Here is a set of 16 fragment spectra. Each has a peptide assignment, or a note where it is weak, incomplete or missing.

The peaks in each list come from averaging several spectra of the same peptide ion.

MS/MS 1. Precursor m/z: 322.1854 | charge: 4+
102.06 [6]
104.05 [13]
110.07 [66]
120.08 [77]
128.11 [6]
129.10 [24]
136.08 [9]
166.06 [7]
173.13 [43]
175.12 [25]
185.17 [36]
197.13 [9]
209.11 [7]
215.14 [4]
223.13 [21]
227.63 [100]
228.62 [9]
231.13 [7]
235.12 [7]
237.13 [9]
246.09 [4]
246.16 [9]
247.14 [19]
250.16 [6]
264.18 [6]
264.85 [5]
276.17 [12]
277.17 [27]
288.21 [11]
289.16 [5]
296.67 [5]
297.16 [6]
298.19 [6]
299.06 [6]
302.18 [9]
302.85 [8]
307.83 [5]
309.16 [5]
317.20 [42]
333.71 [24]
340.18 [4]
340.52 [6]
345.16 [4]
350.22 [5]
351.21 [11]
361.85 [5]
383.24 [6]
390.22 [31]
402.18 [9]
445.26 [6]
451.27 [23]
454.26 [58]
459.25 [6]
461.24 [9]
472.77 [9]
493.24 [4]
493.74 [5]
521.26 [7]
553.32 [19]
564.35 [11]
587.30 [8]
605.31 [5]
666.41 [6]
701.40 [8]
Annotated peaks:
- 175.12: y1 +R
- 246.16: y2 +A
- 317.20: y3 +A
- 454.26: y4 +H
- 227.63: y4^2+
- 553.32: y5 +V
- 277.17: y5^2+
- 666.41: y6 +L
- 333.71: y6^2+
- 383.24: y7^2+ +V
- 276.17: b2 +FK
- 390.22: b3 +N
- 521.26: b4 +M
- 209.11: int(HA)
- 237.13: int(VH)
- 246.09: int(NM)
- 345.16: int(NMV)
- 350.22: int(LVH)
- 104.05: Imm-M
- 110.07: Imm-H
- 120.08: Imm-F
Match: FKNMVLVHAAR
Assignment confidence: confident, 99%
Matched intensity: 57%

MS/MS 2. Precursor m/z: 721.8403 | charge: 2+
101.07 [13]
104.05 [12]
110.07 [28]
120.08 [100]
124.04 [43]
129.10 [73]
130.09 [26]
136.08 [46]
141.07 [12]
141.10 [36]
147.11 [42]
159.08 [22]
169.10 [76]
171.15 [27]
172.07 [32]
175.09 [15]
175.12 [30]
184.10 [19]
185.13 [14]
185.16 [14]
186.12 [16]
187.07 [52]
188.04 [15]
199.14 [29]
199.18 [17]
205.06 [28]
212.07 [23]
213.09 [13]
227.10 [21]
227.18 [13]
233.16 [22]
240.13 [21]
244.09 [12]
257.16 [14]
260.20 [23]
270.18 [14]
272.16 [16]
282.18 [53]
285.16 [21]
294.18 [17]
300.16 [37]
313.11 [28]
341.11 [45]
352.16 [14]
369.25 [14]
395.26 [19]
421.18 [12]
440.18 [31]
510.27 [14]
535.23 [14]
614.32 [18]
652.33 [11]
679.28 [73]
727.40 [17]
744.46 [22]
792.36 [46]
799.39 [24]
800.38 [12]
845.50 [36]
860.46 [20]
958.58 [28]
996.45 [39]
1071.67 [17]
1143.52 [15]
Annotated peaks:
- 147.11: y1 +K
- 421.18: y4 +GC[+57.0215]G
- 535.23: y5 +N
- 679.28: y7 +GS
- 792.36: y8 +L
- 996.45: y10 +GF
- 1143.52: y11 +F
- 187.07: b2 +GE
- 300.16: b3 +I
- 129.10: y1-H2O
- 130.09: y1-NH3
- 186.12: y2-H2O
- 159.08: a2
- 272.16: a3
- 352.16: int(FGF)
- 120.08: Imm-F
Match: GEIFGFLGSNGC[+57.0215]GK
Assignment confidence: confident, 99%
Matched intensity: 35%

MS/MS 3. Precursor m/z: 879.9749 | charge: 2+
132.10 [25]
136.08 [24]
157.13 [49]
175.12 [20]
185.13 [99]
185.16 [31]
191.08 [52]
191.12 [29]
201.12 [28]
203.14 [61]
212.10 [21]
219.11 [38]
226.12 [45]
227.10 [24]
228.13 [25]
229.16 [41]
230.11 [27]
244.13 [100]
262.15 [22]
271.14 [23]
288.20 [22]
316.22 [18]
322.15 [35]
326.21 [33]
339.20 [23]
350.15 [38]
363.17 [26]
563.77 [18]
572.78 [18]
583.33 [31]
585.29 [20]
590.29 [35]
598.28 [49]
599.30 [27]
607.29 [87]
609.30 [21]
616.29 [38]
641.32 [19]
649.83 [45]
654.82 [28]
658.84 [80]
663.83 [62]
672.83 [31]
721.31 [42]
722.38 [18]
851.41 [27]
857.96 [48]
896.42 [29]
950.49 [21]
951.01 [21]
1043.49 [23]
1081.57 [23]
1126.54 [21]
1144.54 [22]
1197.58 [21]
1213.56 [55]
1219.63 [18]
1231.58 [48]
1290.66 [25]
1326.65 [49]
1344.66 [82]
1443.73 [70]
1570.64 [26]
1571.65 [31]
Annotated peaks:
- 132.10: y1 +L
- 203.14: y2 +A
- 316.22: y3 +L
- 219.11: b2 +FA
- 363.17: b4 +GS
- 896.42: b9
- 1043.49: b10 +F
- 1144.54: b11 +T
- 572.78: b11^2+
- 1231.58: b12 +S
- 616.29: b12^2+
- 1344.66: b13 +L
- 672.83: b13^2+
- 1443.73: b14 +V
- 185.13: y2-H2O
- 1126.54: b11-H2O
- 563.77: b11-H2O^2+
- 1213.56: b12-H2O
- 607.29: b12-H2O^2+
- 1326.65: b13-H2O
- 663.83: b13-H2O^2+
- 191.12: a2
Match: FAGSPLGHEFTSLVLAL
Assignment confidence: confident, 99%
Matched intensity: 41%

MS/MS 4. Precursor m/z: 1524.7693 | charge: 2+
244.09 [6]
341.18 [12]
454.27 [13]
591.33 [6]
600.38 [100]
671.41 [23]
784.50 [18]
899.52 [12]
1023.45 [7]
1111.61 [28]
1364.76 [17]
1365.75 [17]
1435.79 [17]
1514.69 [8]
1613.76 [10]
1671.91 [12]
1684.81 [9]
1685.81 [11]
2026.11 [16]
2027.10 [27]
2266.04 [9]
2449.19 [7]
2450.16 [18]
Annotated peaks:
- 600.38: y6
- 671.41: y7 +A
- 784.50: y8 +I
- 899.52: y9 +D
- 1111.61: y11 +PD
- 1364.76: y14 +GPV
- 1435.79: y15 +A
- 1671.91: y17 +HV
- 2026.11: y21
- 1023.45: b9
- 1514.69: b14
- 1613.76: b15 +V
- 1684.81: b16 +A
- 2449.19: b24
- 244.09: int(NE)
- 341.18: int(PGSV)
- 454.27: int(PGSVL)
- 591.33: int(PGTVHV)
- 1365.75: y14 M+1
- 1685.81: b16 M+1
- 2027.10: y21 M+1
- 2450.16: b24 M+1
Match: FDGLNEAEFPGTVHVAGPVPDDIAPGSVLK
Assignment confidence: probable, 90%
Matched intensity: 98%

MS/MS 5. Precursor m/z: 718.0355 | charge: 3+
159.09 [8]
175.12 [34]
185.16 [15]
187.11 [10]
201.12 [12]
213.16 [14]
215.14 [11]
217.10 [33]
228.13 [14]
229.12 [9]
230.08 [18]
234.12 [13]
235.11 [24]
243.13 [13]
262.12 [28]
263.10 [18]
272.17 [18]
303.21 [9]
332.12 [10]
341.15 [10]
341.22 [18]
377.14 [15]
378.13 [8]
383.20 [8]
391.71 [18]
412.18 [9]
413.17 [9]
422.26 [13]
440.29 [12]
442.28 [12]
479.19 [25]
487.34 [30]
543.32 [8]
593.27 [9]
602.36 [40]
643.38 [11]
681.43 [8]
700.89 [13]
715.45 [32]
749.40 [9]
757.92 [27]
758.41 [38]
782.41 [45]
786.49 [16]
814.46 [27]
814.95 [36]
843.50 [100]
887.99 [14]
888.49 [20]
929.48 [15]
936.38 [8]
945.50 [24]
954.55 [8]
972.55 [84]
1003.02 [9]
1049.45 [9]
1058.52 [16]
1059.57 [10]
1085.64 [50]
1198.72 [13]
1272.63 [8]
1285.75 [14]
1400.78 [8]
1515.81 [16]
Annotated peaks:
- 175.12: y1 +R
- 303.21: y2 +K
- 487.34: y4 +AL
- 602.36: y5 +D
- 715.45: y6 +I
- 786.49: y7 +A
- 843.50: y8 +G
- 422.26: y8^2+
- 972.55: y9 +E
- 1085.64: y10 +L
- 543.32: y10^2+
- 1198.72: y11 +L
- 1285.75: y12 +S
- 643.38: y12^2+
- 1400.78: y13 +D
- 700.89: y13^2+
- 1515.81: y14 +N[+0.9840]
- 758.41: y14^2+
- 814.95: y15^2+ +I
- 888.49: y16^2+ +F
- 945.50: y17^2+ +N
- 1003.02: y18^2+ +N[+0.9840]
- 263.10: b2 +FN[+0.9840]
- 377.14: b3 +N
- 954.55: y9-H2O
- 749.40: y14-H2O^2+
- 936.38: b8-H2O
- 1049.45: b9-H2O
- 235.11: a2
- 201.12: int(SL)
- 215.14: int(LE-CO)
- 229.12: int(IN[+0.9840])
- 230.08: int(N[+0.9840]N)
- 234.12: int(NF-CO)
- 243.13: int(LE)
- 262.12: int(NF)
Match: FN[+0.9840]NFIN[+0.9840]DSLLEGAIDALKR
Assignment confidence: likely, 70%
Alternative assignments: FN[+0.9840]N[+0.9840]FINDSLLEGAIDALKR (unlikely, 20%); FNN[+0.9840]FIN[+0.9840]DSLLEGAIDALKR (unlikely, 10%)
The peaks do not settle the modification site.

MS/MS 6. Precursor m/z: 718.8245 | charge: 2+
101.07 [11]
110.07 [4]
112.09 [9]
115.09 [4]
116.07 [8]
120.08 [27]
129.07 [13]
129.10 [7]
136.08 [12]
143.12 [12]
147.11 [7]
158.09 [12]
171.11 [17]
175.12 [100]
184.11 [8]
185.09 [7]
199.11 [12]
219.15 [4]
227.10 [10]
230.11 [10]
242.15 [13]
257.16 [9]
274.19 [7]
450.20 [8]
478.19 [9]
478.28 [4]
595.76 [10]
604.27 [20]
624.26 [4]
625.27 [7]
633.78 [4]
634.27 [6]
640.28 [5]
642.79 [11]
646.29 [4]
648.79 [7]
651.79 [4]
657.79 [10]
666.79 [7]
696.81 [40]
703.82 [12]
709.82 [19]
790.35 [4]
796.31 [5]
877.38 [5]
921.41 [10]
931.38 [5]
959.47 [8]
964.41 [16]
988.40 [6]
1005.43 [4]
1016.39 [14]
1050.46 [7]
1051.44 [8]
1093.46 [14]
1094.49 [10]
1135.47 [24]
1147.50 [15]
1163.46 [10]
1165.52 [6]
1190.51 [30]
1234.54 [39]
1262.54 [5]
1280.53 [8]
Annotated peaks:
- 175.12: y1 +R
- 274.19: y2 +V
- 478.28: y4 +GF
- 959.47: y9
- 604.27: y11^2+ +PE[+21.9819]
- 129.07: b2 +GA
- 230.11: b3 +T
- 478.19: b5 +PE[+21.9819]
- 796.31: b9
- 1016.39: b11 +YG
- 1163.46: b12 +F
- 1262.54: b13 +V
- 158.09: y1-NH3
- 257.16: y2-NH3
- 1093.46: y10-NH3
- 1190.51: y11-NH3
- 595.76: y11-NH3^2+
- 646.29: y12-NH3^2+
- 101.07: a2
- 450.20: a5
- 988.40: a11
- 1135.47: a12
- 1234.54: a13
- 709.82: prec-H2O^2+
- 171.11: int(TP-CO)
- 199.11: int(TP)
- 112.09: Imm-R-NH3
- 120.08: Imm-F
- 136.08: Imm-Y
Match: GATPESSGSYGFVR and a sodium ion in place of a proton (+21.982 Da), position not fixed by the fragments
Assignment confidence: confident, 99%

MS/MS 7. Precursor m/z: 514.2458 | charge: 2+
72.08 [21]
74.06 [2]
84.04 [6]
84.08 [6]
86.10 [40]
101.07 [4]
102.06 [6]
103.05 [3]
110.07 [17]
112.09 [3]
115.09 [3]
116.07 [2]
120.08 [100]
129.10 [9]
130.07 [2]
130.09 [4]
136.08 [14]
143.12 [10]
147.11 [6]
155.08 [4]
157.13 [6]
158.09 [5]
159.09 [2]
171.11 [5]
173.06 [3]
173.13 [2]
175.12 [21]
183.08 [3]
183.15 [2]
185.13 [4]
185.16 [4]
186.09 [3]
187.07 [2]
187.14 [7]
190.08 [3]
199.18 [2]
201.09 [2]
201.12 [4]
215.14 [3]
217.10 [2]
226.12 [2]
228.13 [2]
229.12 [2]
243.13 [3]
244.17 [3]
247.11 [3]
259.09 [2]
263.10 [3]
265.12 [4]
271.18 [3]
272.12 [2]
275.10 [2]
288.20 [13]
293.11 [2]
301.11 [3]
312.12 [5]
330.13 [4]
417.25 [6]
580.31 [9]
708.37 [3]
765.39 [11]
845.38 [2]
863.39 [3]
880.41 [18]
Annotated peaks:
- 175.12: y1 +R
- 288.20: y2 +L
- 417.25: y3 +E
- 580.31: y4 +Y
- 708.37: y5 +Q
- 765.39: y6 +G
- 880.41: y7 +N[+0.9840]
- 263.10: b2 +FN[+0.9840]
- 158.09: y1-NH3
- 271.18: y2-NH3
- 863.39: y7-NH3
- 173.06: int(N[+0.9840]G)
- 186.09: int(GQ)
- 215.14: int(EL-CO)
- 243.13: int(EL)
- 265.12: int(YE-CO)
- 275.10: int(YE-H2O)
- 293.11: int(YE)
- 301.11: int(N[+0.9840]GQ)
- 84.04: Imm-E-H2O
- 86.10: Imm-L/I
- 101.07: Imm-Q
- 102.06: Imm-E
- 112.09: Imm-R-NH3
- 120.08: Imm-F
- 136.08: Imm-Y
Match: FN[+0.9840]GQYELR
Assignment confidence: confident, 99%
Matched intensity: 64%

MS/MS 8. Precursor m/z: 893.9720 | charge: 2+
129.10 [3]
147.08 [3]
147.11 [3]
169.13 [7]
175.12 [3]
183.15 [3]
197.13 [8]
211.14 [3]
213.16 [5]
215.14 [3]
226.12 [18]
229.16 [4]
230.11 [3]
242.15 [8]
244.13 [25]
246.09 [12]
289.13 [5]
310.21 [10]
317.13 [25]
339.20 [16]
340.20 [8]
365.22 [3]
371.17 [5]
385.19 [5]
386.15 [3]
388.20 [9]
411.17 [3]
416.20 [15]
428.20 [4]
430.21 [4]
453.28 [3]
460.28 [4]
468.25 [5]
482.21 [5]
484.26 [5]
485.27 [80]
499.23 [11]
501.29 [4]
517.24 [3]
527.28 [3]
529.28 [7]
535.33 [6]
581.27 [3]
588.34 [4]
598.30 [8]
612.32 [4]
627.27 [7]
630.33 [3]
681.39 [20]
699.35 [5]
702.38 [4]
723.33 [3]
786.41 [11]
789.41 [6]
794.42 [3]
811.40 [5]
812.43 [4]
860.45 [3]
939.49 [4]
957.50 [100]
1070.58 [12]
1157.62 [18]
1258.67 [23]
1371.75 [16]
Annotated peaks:
- 147.11: y1 +K
- 460.28: y4 +ELA
- 588.34: y6 +GA
- 702.38: y7 +N
- 789.41: y8 +S
- 860.45: y9 +A
- 957.50: y10 +P
- 1070.58: y11 +I
- 1157.62: y12 +S
- 1258.67: y13 +T
- 1371.75: y14 +L
- 246.09: b3 +GGM
- 317.13: b4 +A
- 416.20: b5 +V
- 529.28: b6 +L
- 630.33: b7 +T
- 129.10: y1-H2O
- 939.49: y10-H2O
- 527.28: y11-NH3^2+
- 612.32: b7-H2O
- 699.35: b8-H2O
- 812.43: b9-H2O
- 289.13: a4
- 388.20: a5
- 501.29: a6
- 183.15: int(IP-CO)
- 197.13: int(LT-H2O)
- 211.14: int(IP)
- 213.16: int(VL)
- 215.14: int(LT)
Match: GGMAVLTSIPASNGAELAK
Assignment confidence: confident, 99%
Matched intensity: 51%

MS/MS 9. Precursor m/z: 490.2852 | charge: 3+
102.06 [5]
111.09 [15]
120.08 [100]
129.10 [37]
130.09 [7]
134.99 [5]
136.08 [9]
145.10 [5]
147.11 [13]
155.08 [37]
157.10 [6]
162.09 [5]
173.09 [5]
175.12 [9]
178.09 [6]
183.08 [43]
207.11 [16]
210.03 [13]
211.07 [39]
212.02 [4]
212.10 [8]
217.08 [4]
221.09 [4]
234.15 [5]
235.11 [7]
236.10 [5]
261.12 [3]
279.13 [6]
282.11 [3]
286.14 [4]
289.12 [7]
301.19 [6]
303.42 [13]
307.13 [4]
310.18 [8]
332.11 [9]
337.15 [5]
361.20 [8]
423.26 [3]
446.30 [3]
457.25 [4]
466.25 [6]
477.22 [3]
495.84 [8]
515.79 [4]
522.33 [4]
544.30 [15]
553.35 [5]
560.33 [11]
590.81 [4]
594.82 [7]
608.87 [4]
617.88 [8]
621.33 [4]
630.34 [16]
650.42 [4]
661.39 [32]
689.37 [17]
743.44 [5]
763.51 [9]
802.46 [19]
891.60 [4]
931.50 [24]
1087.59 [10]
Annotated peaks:
- 147.11: y1 +K
- 310.18: y2 +Y
- 423.26: y3 +L
- 522.33: y4 +V
- 650.42: y5 +K
- 763.51: y6 +L
- 891.60: y7 +K
- 446.30: y7^2+
- 495.84: y8^2+ +V
- 553.35: y9^2+ +N[+0.9840]
- 617.88: y10^2+ +E
- 661.39: y11^2+ +S
- 235.11: b2 +FS
- 129.10: y1-H2O
- 130.09: y1-NH3
- 608.87: y10-H2O^2+
- 207.11: a2
- 332.11: int(SEN[+0.9840])
- 102.06: Imm-E
- 120.08: Imm-F
- 136.08: Imm-Y
Match: FSEN[+0.9840]VKLKVLYK
Assignment confidence: confident, 99%
Matched intensity: 41%

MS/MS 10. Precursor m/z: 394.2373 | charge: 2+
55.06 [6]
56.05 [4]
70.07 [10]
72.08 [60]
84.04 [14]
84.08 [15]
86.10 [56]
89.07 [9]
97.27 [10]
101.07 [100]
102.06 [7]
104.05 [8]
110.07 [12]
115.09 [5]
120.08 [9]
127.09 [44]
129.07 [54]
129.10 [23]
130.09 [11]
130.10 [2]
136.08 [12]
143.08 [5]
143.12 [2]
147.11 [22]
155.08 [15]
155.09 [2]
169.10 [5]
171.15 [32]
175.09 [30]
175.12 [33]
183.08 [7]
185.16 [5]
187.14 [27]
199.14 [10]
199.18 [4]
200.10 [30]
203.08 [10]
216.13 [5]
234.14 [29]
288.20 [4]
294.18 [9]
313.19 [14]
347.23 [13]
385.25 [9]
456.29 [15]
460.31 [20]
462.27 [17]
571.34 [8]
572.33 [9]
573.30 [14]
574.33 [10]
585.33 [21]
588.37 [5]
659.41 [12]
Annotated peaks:
- 147.11: y1 +K
- 234.14: y2 +S
- 347.23: y3 +L
- 460.31: y4 +L
- 588.37: y5 +Q
- 659.41: y6 +A
- 129.07: b2 +GA
- 200.10: b3 +A
- 129.10: y1-H2O
- 130.09: y1-NH3
- 216.13: y2-H2O
- 571.34: y5-NH3
- 101.07: a2
- 313.19: int(AQL)
- 84.04: Imm-Q-NH3
- 84.08: Imm-K-NH3
- 86.10: Imm-L/I
Match: GAAQLLSK
Assignment confidence: confident, 99%
Matched intensity: 47%

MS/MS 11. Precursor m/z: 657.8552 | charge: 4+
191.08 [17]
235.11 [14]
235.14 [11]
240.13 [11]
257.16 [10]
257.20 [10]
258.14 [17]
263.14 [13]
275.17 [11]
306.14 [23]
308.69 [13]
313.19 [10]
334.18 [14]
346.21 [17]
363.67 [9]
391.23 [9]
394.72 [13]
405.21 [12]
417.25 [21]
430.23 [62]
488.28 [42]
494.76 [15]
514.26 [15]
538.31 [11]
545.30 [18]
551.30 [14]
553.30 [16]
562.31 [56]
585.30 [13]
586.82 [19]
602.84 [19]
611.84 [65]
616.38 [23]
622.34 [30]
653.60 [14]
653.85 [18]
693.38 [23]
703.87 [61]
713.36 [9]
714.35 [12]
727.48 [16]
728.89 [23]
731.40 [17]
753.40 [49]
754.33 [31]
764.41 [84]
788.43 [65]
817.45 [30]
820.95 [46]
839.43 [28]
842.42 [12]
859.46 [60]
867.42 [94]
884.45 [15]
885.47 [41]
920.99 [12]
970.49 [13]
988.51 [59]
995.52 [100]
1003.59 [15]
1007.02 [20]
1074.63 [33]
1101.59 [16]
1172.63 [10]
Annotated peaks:
- 488.28: y4
- 545.30: y5 +G
- 693.38: y14^2+
- 728.89: y15^2+ +A
- 764.41: y16^2+ +A
- 820.95: y17^2+ +L
- 988.51: b10
- 1101.59: b11 +L
- 1172.63: b12 +A
- 257.16: y2-NH3
- 970.49: b10-H2O
- 653.60: prec-NH3^4+
- 240.13: int(AVS-H2O)
- 258.14: int(AVS)
- 313.19: int(QLA)
- 653.85: prec-NH3^4+ M+1
Match: FAEAVSQLAALAAAGKDVAALN[+0.9840]GVDVR
Assignment confidence: possible, 60%

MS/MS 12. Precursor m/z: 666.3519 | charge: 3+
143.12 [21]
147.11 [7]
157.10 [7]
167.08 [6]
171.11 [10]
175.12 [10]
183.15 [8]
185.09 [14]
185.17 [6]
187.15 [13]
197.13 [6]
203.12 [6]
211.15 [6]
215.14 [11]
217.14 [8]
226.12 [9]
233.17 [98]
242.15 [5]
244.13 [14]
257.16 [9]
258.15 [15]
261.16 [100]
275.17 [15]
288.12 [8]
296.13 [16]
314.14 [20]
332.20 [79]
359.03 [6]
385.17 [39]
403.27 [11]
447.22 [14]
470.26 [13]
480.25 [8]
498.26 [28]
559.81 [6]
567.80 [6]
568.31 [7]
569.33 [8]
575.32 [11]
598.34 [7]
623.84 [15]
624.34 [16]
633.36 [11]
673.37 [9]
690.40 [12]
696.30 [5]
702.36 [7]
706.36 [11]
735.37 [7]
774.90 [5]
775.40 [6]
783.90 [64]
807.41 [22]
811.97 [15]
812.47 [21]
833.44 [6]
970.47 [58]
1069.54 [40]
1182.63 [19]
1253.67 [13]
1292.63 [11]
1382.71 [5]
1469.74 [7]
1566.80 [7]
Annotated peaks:
- 147.11: y1 +K
- 275.17: y2 +Q
- 447.22: y4 +GD
- 575.32: y5 +K
- 706.36: y6 +M
- 807.41: y7 +T
- 970.47: y8 +Y
- 1069.54: y9 +V
- 1182.63: y10 +L
- 1253.67: y11 +A
- 1382.71: y12 +E
- 1469.74: y13 +S
- 735.37: y13^2+
- 1566.80: y14 +P
- 783.90: y14^2+
- 833.44: y15^2+ +V
- 261.16: b2 +FL
- 332.20: b3 +A
- 257.16: y2-H2O
- 258.15: y2-NH3
- 774.90: y14-H2O^2+
- 233.17: a2
- 143.12: int(AV-CO)
- 157.10: int(PS-CO)
- 167.08: int(PS-H2O)
- 171.11: int(AV)
- 185.09: int(PS)
- 197.13: int(VP)
- 288.12: int(SEA)
- 296.13: int(PSE-H2O)
- 314.14: int(PSE)
- 385.17: int(PSEA)
- 498.26: int(PSEAL)
- 775.40: y14-H2O^2+ M+1
Match: FLAVPSEALVYTMKGDQK
Assignment confidence: confident, 99%
Matched intensity: 73%

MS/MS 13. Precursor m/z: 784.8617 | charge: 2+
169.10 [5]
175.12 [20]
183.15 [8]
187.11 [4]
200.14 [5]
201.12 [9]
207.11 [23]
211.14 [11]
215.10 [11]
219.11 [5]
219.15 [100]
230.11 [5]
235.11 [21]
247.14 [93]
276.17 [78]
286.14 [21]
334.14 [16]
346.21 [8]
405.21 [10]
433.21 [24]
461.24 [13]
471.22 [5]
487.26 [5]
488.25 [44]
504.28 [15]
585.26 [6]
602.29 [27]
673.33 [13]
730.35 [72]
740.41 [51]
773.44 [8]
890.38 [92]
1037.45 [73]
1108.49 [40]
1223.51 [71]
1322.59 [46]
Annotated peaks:
- 175.12: y1 +R
- 276.17: y2 +T
- 488.25: y4 +PD
- 602.29: y5 +N
- 673.33: y6 +A
- 730.35: y7 +G
- 890.38: y8 +C[+57.0215]
- 1037.45: y9 +F
- 1108.49: y10 +A
- 1223.51: y11 +D
- 1322.59: y12 +V
- 247.14: b2 +FV
- 346.21: b3 +V
- 461.24: b4 +D
- 471.22: y4-NH3
- 585.26: y5-NH3
- 219.15: a2
- 187.11: int(VD-CO)
- 215.10: int(VD)
- 219.11: int(AF)
- 286.14: int(VDA)
- 334.14: int(DAF)
- 433.21: int(VDAF)
Match: FVVDAFC[+57.0215]GANPDTR
Assignment confidence: confident, 99%
Matched intensity: 83%

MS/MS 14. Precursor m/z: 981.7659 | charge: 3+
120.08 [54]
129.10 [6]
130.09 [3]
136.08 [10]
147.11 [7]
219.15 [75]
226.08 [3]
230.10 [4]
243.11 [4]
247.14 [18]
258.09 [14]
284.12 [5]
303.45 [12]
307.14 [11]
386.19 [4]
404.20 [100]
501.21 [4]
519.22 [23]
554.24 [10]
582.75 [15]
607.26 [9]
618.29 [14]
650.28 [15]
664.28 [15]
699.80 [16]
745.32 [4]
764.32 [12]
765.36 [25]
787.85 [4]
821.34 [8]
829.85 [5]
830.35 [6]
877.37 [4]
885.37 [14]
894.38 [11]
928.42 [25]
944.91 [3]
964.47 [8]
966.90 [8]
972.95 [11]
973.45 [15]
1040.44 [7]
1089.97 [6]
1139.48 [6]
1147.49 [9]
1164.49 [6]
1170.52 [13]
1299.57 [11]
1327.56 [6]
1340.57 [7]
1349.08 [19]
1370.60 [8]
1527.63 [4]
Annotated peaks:
- 147.11: y1 +K
- 307.14: y2 +C[+57.0215]
- 404.20: y3 +P
- 519.22: y4 +D
- 618.29: y5 +V
- 765.36: y6 +F
- 928.42: y7 +Y
- 1170.52: y9 +NQ
- 1299.57: y10 +E
- 650.28: y10^2+
- 1370.60: y11 +A
- 1349.08: y22^2+
- 247.14: b2 +FV
- 1089.97: b18^2+
- 129.10: y1-H2O
- 130.09: y1-NH3
- 386.19: y3-H2O
- 501.21: y4-H2O
- 1340.57: y22-NH3^2+
- 219.15: a2
- 230.10: int(PC[+57.0215]-CO)
- 243.11: int(NQ)
- 258.09: int(PC[+57.0215])
- 284.12: int(PGE)
- 607.26: int(PGEHW)
- 120.08: Imm-F
- 136.08: Imm-Y
Match: FVPGEHWHSFEGYAENQYFVDPC[+57.0215]K
Assignment confidence: probable, 90%
Matched intensity: 69%

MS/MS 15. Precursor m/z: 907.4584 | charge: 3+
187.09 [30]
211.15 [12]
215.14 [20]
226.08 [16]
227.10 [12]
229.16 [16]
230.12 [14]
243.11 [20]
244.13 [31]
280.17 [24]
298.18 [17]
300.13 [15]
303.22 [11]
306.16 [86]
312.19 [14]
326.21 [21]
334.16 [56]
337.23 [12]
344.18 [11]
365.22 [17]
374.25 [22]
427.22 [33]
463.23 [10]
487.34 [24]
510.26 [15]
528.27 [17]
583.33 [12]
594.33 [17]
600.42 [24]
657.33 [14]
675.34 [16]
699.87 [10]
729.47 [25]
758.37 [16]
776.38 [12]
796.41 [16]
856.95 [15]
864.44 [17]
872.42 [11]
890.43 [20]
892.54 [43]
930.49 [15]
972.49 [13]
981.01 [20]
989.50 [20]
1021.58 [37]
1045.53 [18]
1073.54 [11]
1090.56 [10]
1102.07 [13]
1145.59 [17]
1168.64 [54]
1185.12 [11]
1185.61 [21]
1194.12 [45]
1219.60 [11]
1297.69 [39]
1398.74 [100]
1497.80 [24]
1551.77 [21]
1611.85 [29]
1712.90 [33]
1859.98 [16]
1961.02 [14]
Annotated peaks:
- 303.22: y2 +KR
- 374.25: y3 +A
- 487.34: y4 +L
- 600.42: y5 +I
- 729.47: y6 +E
- 892.54: y7 +Y
- 1021.58: y8 +E
- 1168.64: y9 +F
- 1297.69: y10 +E
- 1398.74: y11 +T
- 699.87: y11^2+
- 1497.80: y12 +V
- 1611.85: y13 +N
- 1712.90: y14 +T
- 856.95: y14^2+
- 1859.98: y15 +F
- 930.49: y15^2+
- 1961.02: y16 +T
- 981.01: y16^2+
- 1045.53: y17^2+ +E
- 1102.07: y18^2+ +L
- 1145.59: y19^2+ +S
- 1194.12: y20^2+ +P
- 796.41: y20^3+
- 334.16: b2 +FW
- 972.49: y16-NH3^2+
- 1185.12: y20-H2O^2+
- 1185.61: y20-NH3^2+
- 306.16: a2
- 280.17: int(PSL-H2O)
- 298.18: int(PSL)
- 344.18: int(LET)
- 427.22: int(PSLE)
- 528.27: int(PSLET)
- 675.34: int(PSLETF)
Match: FWPSLETFTNVTEFEYEILAKR
Assignment confidence: confident, 99%
Matched intensity: 68%

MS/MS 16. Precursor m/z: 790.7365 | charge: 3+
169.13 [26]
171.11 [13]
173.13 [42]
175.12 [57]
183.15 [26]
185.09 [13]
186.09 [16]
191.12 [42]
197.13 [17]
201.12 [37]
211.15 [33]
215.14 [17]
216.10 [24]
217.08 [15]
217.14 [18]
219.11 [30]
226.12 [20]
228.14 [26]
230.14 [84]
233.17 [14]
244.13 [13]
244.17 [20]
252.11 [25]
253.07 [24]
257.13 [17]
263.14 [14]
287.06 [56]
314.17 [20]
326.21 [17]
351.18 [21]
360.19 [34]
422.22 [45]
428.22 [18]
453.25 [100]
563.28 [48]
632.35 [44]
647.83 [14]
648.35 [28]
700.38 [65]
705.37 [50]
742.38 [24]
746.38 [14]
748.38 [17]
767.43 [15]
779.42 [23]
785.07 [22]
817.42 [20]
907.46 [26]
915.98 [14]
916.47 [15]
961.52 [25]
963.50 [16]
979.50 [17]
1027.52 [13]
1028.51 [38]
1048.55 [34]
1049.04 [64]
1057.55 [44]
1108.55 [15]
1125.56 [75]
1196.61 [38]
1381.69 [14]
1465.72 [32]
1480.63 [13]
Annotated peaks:
- 175.12: y1 +R
- 230.14: y3^2+ +RQ
- 453.25: y7^2+
- 915.98: y14^2+
- 1057.55: y17^2+ +PSV
- 705.37: y17^3+
- 257.13: b3 +GAQ
- 1108.55: b10
- 1465.72: b13 +EID
- 907.46: y14-NH3^2+
- 1048.55: y17-H2O^2+
- 1049.04: y17-NH3^2+
- 785.07: prec-NH3^3+
- 916.47: y14^2+ M+1
Match: GAQPSVPWREEIDAFLDRQR
Assignment confidence: probable, 90%
Matched intensity: 31%

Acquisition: The biological source of the sample is Escherichia coli. Frag. method: HCD.